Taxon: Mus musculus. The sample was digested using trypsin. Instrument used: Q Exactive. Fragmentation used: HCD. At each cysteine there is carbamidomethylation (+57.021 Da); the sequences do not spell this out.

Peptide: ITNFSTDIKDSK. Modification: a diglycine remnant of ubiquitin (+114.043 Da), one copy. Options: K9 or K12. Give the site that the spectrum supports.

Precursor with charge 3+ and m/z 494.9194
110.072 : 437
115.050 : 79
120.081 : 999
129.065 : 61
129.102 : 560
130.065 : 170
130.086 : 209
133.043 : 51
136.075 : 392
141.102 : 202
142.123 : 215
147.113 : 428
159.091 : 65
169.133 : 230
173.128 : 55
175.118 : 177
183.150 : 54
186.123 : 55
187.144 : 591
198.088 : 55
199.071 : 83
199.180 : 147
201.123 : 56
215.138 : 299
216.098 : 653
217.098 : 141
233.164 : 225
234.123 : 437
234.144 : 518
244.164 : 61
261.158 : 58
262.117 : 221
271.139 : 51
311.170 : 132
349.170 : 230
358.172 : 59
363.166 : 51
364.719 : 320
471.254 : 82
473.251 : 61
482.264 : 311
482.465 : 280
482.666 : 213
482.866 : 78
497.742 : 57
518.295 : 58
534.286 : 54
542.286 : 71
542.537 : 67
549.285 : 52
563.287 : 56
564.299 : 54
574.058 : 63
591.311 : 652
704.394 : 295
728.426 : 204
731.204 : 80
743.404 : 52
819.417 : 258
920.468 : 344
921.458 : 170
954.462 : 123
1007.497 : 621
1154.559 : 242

Modification at K9 explains y1 at 147.113, y2 at 234.144 and y3 at 349.170; modification at K12 does not. ITNFSTDIK[GG]DSK, with K9 as the site.

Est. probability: 0.99
Interpreted peaks: {"120.081": "Imm-F", "129.102": "y1-H2O", "130.086": "y1-NH3", "147.113": "y1", "187.144": "a2", "198.088": "TN-H2O internal", "215.138": "b2", "216.098": "TN internal", "234.123": "NF-CO internal", "234.144": "y2", "262.117": "NF internal", "311.170": "b3-H2O", "349.170": "y3", "358.172": "K[GG]D internal", "363.166": "TNF internal", "471.254": "DIK[GG] internal", "563.287": "b5", "591.311": "y4", "704.394": "y5", "819.417": "y6", "920.468": "y7", "1007.497": "y8", "1154.559": "y9"}